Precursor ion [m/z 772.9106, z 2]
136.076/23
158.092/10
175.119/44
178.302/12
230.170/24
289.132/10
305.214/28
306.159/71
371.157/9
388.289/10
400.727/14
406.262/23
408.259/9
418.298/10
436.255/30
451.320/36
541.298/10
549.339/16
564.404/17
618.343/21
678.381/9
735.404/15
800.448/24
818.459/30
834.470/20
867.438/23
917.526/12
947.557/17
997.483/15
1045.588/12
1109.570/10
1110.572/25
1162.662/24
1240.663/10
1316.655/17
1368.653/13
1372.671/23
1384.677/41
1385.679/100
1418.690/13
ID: [TMTpro]-MIEGVLYEMR
Confidence: high, 99%
Modifications: a TMTpro tag on the N-terminus; Formula: C62[13C]7H114N14[15N]2O19S2; Theoretical neutral mass: 1543.8063 Da; Precursor error: +0.2 ppm; Explained intensity: 38%; Measured neutral mass: 1543.807 Da; Order not shown by the fragments: Y7-E8
Assignments: y1+ 175.12; y2+ 306.16; y7+ 867.44; y9+ 1109.57; b1+ 436.26; b2+ 549.34; b3+ 678.38; b4+ 735.40; b5+ 834.47; b6+ 947.56; y1-NH3+ 158.09; y2-NH3+ 289.13; a1+ 408.26; imm(Y) 136.08; whole tag 305.21

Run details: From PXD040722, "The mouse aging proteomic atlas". Organism: Mus musculus. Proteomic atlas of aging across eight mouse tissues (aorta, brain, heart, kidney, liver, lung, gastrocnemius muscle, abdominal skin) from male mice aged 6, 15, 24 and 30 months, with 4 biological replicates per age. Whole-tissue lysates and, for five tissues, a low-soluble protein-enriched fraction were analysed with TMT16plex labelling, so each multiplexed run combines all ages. Sample details: strain: C57BL/6J; genotype: wild type; mixed in run: ages 6, 15, 24 and 30 months. The protease here was trypsin. Analysis was carried out on Orbitrap Fusion Lumos.